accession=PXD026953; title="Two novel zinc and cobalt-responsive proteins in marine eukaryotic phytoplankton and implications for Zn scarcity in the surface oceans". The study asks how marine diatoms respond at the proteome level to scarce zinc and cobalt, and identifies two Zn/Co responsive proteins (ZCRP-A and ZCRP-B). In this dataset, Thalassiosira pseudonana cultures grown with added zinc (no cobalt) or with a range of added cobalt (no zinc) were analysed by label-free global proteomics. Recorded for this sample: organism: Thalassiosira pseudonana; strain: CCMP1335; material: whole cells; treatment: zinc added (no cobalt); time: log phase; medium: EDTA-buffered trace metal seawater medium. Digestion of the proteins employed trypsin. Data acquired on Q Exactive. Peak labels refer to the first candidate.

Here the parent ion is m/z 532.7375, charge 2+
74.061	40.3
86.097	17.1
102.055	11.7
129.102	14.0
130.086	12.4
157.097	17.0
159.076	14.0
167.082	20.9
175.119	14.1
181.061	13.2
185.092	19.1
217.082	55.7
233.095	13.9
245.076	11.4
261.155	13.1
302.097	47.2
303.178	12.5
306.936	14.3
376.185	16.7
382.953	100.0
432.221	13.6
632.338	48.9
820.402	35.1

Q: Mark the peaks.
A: y1 = 175.119, y2 = 303.178, y3 = 432.221, y5 = 632.338, y7 = 820.402, b2 = 245.076, b3 = 302.097, a2 = 217.082, int MT = 233.095, immonium T = 74.061, immonium E = 102.055

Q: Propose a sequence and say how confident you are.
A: DEGMTVEQR
How sure: secure

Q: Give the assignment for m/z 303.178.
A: Ion: y2. m/z: 303.178. Corresponds to the last 2 residues (QR), charge 1+.

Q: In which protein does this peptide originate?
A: Branched-chain-amino-acid transaminase (THAPSDRAFT_21813, B8BY53, Thalassiosira pseudonana), residues 322 to 330.